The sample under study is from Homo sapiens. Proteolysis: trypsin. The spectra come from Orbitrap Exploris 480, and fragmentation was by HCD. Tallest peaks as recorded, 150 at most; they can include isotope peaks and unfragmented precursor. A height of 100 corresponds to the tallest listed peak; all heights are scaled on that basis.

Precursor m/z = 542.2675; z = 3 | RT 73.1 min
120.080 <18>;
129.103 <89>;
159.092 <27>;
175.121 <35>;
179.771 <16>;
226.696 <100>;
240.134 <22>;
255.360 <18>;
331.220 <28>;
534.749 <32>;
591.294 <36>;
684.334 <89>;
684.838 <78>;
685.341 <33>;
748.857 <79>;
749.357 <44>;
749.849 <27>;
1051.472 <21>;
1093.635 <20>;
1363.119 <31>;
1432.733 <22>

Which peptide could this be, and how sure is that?
#1 KEWLTNFMEDRR [secure]

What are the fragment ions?
| m/z | ion |
|---|---|
| 175.121 | y1+ |
| 331.220 | y2+ |
| 534.749 | y8++ |
| 591.294 | y9++ |
| 684.334 | y10++ |
| 748.857 | y11++ |
| 1051.472 | y8-NH3+ |
| 240.134 | b2-H2O+ |
| 120.080 | immonium F |
| 159.092 | immonium W |
| 684.838 | y10++ iso1 |
| 685.341 | y10++ iso2 |
| 749.357 | y11++ iso1 |

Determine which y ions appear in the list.
y1, y2, y8, y9, y10 and y11.

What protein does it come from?
DNA topoisomerase 2-alpha (TOP2A, P11388), residues 662 to 673 (other genes whose proteins hold it: 1).